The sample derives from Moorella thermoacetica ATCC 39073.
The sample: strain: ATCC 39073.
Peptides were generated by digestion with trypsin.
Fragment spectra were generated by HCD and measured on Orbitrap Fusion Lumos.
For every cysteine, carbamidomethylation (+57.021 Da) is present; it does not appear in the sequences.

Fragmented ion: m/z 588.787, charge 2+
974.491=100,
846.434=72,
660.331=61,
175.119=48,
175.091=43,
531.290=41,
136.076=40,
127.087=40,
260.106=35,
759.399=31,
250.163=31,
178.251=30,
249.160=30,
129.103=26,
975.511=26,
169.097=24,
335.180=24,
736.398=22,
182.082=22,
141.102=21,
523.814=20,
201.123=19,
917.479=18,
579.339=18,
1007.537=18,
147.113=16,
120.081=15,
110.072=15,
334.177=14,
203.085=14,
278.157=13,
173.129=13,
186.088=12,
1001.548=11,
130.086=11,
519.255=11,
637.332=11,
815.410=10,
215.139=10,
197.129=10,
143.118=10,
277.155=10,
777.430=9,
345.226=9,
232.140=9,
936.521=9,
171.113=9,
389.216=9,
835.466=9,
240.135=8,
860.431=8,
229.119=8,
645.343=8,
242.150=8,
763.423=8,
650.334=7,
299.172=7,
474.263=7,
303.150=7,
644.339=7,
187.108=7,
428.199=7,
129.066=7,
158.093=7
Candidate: AMGASVEGELGR, probability 99%
Molecular formula: C47H81N15O18S; Calculated mass: 1175.5605 Da; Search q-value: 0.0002; Measured neutral mass: 1175.559 Da; Cleavage: one end was not made by the enzyme; Residues whose order the peaks leave open: A1-M2
Peak identities:
y1-17	158.09
a2	175.09
y1	175.12
b2	203.09
y2	232.14
b3	260.11
y3	345.23
y4	474.26
y5	531.29
y6	660.33
y7	759.40
y8	846.43
y10	974.49